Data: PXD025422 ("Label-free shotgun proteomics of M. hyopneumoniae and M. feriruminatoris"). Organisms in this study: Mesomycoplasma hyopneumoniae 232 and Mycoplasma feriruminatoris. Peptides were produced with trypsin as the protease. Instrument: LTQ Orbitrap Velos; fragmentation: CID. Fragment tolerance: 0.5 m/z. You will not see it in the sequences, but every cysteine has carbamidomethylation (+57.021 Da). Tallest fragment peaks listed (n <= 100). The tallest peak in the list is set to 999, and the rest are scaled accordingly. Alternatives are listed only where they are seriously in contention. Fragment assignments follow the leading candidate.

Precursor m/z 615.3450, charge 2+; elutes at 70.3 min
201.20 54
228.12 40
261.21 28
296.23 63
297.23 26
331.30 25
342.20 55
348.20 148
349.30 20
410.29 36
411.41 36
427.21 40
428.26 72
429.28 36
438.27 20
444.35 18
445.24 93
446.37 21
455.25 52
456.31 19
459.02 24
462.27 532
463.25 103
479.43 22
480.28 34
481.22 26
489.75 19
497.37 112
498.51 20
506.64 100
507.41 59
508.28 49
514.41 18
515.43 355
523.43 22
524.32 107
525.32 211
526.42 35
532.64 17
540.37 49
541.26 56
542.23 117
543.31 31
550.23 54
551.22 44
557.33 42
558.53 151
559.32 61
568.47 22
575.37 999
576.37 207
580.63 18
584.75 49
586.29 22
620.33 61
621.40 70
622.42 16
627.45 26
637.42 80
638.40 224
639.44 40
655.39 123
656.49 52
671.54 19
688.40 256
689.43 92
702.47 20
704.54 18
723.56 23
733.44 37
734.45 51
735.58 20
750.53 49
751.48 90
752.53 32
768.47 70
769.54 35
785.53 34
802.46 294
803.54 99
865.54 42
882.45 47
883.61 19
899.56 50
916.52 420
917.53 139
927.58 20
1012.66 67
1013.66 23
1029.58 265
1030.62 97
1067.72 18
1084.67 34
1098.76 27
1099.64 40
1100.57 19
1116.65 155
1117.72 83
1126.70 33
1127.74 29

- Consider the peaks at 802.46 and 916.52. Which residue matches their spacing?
  For a gap of 114.06, the match is asparagine (N), with residue mass 114.04.

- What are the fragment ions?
  b(2) 201.20 | y(2) 261.21 | b(3)-H2O 296.23 | y(3) 348.20 | b(4)-H2O 410.29 | b(4) 428.26 | y(4)-NH3 445.24 | y(4)-NH3 M+1 446.37 | y(4) 462.27 | y(4) M+1 463.25 | y(9) 2+ 515.43 | b(5)-H2O 524.32 | b(5)-NH3 525.32 | b(5)-NH3 M+1 526.42 | b(5) 542.23 | b(5) M+1 543.31 | y(5)-H2O 557.33 | y(5) 575.37 | y(5) M+1 576.37 | b(6)-H2O 637.42 | b(6)-NH3 638.40 | b(6)-NH3 M+1 639.44 | b(6) 655.39 | b(6) M+1 656.49 | y(6) 688.40 | y(6) M+1 689.43 | b(7)-H2O 750.53 | b(7)-NH3 751.48 | b(7)-NH3 M+1 752.53 | b(7) 768.47 | b(7) M+1 769.54 | y(7)-NH3 785.53 | y(7) 802.46 | y(7) M+1 803.54 | b(8)-NH3 865.54 | b(8) 882.45 | b(8) M+1 883.61 | y(8)-NH3 899.56 | y(8) 916.52 | y(8) M+1 917.53 | y(9) 1029.58 | y(9) M+1 1030.62 | y(10)-NH3 1099.64 | y(10)-NH3 M+1 1100.57 | y(10) 1116.65 | y(10) M+1 1117.72

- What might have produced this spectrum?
  ISLNNIINSNK (very high, 99%)

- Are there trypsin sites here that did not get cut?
  Missed sites: 0.